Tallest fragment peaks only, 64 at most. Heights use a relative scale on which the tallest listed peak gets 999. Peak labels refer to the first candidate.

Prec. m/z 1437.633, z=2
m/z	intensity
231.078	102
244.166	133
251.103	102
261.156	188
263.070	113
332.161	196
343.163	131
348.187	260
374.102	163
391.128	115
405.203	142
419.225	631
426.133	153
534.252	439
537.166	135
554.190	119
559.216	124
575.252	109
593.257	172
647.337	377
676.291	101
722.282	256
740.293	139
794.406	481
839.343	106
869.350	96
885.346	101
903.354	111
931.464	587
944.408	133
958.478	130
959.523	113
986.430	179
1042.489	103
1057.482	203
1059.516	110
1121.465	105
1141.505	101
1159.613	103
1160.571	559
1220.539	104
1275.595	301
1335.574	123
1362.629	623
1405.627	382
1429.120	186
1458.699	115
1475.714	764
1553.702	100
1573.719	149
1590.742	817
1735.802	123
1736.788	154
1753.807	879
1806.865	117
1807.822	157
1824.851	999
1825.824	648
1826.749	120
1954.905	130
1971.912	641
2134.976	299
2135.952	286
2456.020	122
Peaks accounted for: y2 = 261.156, y3 = 348.187, y4 = 419.225, y5 = 534.252, y6 = 647.337, y7 = 794.406, y8 = 931.464, y9 = 1059.516, y10 = 1160.571, y11 = 1275.595, y12 = 1362.629, y13 = 1475.714, y14 = 1590.742, y15 = 1753.807, y16 = 1824.851, y17 = 1971.912, y18 = 2134.976, y19++ = 1141.505, b2 = 251.103, b5 = 593.257, b6 = 740.293, b7 = 903.354, b9 = 1121.465, y9-NH3 = 1042.489, y13-NH3 = 1458.699, y14-NH3 = 1573.719, y15-H2O = 1735.802, y15-NH3 = 1736.788, y16-NH3 = 1807.822, b3-H2O = 332.161, b5-H2O = 575.252, b6-CH4SO = 676.291, b6-H2O = 722.282, b7-H2O = 885.346, b8-CH4SO = 986.430, prec-CH4SO++ = 1405.627, prec-NH3++ = 1429.120, int(DM[Oxidation]) = 263.070, int(VQD) = 343.163, int(QDM[Oxidation]) = 391.128, int(DM[Oxidation]Y) = 426.133, int(QDM[Oxidation]Y) = 554.190
Proposed sequence: YSVQDM[Oxidation]YFAYN[Deamidated]LSDTQHFLN[Deamidated]ASNK
Certainty: 99%
Molecular formula: C128H180N30O44S | Backbone bonds with an ion: 19 of 23 | Observed mass: 2873.251 Da | Stretches of unproven order: Y1-S2, V3-D5, N23-K24

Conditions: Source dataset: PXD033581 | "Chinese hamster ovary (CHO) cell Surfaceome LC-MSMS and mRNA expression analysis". Species: Cricetulus griseus. Cell surface glycans oxidised with periodate, labelled with biocytin hydrazide; lysis, trypsin digestion, streptavidin capture of glycopeptides, PNGaseF release; nano-LC-ESI-MS/MS on Q Exactive HF-X. Sample conditions: strain: CHO cells; material: cells; extract: cell surface capture N-glycopeptides (biotin hydrazide, streptavidin, PNGaseF release). Enzymatic digestion was performed using trypsin. MS used: Q Exactive HF-X.